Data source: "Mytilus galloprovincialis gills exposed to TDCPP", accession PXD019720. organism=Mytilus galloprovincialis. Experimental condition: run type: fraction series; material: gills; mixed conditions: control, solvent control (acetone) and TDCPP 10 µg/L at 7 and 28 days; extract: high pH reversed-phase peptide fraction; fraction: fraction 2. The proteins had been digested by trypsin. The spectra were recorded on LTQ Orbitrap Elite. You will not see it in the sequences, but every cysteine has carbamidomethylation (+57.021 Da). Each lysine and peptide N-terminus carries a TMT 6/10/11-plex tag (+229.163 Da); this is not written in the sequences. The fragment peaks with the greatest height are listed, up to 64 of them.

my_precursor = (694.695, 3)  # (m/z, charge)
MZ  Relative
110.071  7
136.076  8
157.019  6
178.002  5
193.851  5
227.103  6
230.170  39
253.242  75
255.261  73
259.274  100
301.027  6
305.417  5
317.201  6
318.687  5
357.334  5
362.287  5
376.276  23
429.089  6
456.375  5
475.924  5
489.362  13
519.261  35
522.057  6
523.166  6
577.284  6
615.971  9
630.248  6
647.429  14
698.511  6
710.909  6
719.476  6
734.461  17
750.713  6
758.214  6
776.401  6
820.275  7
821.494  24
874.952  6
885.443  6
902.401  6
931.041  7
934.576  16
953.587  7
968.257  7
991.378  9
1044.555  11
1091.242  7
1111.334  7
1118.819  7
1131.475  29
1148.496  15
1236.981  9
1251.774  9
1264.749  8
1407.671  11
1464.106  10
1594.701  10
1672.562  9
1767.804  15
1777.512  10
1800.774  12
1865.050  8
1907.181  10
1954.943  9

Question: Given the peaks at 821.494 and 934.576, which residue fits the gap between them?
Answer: Gap 113.082: leucine or isoleucine (L/I), residue mass 113.084.

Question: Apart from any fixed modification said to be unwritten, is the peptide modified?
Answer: No modifications to list.

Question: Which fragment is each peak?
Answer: 376.276 is y(1) +K, 489.362 is y(2) +I, 647.429 is y(4) +SA, 734.461 is y(5) +S, 821.494 is y(6) +S, 934.576 is y(7) +I, 317.201 is b(1) +S, 519.261 is b(3) +SD, 1148.496 is b(8), 902.401 is b(6)-NH3, 1131.475 is b(8)-NH3, 230.170 is intact tag

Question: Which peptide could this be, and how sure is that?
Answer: SSDERDNDISSSAIK, probability 0.99